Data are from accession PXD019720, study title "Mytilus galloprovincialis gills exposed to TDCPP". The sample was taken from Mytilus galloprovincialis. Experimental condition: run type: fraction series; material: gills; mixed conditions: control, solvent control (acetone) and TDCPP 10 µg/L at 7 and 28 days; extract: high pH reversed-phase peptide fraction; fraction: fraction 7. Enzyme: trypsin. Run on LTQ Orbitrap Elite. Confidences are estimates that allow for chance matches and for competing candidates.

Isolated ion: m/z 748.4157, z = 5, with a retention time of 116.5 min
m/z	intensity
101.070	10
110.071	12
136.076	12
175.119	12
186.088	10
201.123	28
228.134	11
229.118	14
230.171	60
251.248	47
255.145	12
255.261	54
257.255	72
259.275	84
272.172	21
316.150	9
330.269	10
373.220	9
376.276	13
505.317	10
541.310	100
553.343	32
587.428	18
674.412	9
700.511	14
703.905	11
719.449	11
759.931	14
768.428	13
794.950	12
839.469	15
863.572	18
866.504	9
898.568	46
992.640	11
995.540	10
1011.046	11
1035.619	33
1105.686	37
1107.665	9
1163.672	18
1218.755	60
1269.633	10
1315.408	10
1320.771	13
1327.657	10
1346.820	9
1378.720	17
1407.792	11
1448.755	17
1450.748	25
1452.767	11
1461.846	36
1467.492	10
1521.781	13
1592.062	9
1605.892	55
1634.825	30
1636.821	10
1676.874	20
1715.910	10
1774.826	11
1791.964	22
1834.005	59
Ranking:
1. (+229.16)-K(+229.16)IYQNIQDGSLDLNAAESGVQHK(+229.16)PATPR (0.99)
Modifications: a TMT 6/10/11-plex tag on the N-terminus, a TMT 6/10/11-plex tag on K1 and a TMT 6/10/11-plex tag on K23
Molecular formula: C155[13C]12H272N43[15N]3O50
Calculated mass: 3737.0469 Da
Intensity explained: 58%
Bond coverage: 21 of 27
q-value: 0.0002
Source protein: Ras-related protein Rab-14 (MGAL_10B031059, A0A8B6CUP7)
Precursor neutral mass: 3737.042 Da
Explained peaks:
- immonium Q, 101.07
- immonium H, 110.07
- immonium Y, 136.08
- y1, 175.12
- int NA, 186.09
- int SL, 201.12
- int NI, 228.13
- int LD, 229.12
- tag ion, 230.17
- y2-NH3, 255.15
- y2, 272.17
- int SLD, 316.15
- y3, 373.22
- y5, 541.31
- b5(2+), 553.34
- b1, 587.43
- b2, 700.51
- y11(2+), 703.91
- b9(2+), 759.93
- y12(2+), 768.43
- b10-NH3(2+), 794.95
- y14(2+), 839.47
- b3, 863.57
- y6, 898.57
- y7, 1035.62
- b5, 1105.69
- y8, 1163.67
- b6, 1218.76
- b7, 1346.82
- b8, 1461.85
- b10, 1605.89
- y15, 1791.96
- b12, 1834.01